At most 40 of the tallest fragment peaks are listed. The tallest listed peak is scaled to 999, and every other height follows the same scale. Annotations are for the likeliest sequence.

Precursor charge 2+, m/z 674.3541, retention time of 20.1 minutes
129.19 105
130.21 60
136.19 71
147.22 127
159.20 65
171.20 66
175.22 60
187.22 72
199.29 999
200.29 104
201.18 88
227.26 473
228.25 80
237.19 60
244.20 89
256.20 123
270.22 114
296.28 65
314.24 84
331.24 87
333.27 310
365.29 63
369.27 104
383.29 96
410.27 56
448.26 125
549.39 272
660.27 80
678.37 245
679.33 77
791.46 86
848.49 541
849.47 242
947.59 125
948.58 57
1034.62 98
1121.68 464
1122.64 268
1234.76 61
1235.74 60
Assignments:
  129.19 y1-H2O
  147.22 y1
  199.29 a2
  227.26 b2
  296.28 b3-H2O
  314.24 b3
  333.27 y3
  383.29 b4-H2O
  448.26 y4
  549.39 y5
  660.27 y6-H2O
  678.37 y6
  679.33 y6 13C
  791.46 y7
  848.49 y8
  849.47 y8 13C
  947.59 y9
  948.58 y9 13C
  1034.62 y10
  1121.68 y11
  1122.64 y11 13C
  1234.76 y12
  1235.74 y12 13C
Possible sequences: {"ILSSVGIETDGEK": "firm"}
Formula: C57H98N14O23 | Calculated monoisotopic mass: 1346.6929 Da | Precursor error: +0.5 ppm | Explained intensity: 79% | Cleavages seen: 11 of 12 | From protein: Large ribosomal subunit protein P2 (725884, A0A7M7G7A1) | Protein's organism: Apis mellifera

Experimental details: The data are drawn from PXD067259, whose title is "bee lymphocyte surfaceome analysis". The sample material stems from Apis mellifera. Sample conditions: material: hemocytes; extract: cell-surface tryptic shaving peptides. The protease used was trypsin. Fragment spectra were generated by HCD and measured on Orbitrap Exploris 240. Expect fragment mass errors of up to 0.5 m/z.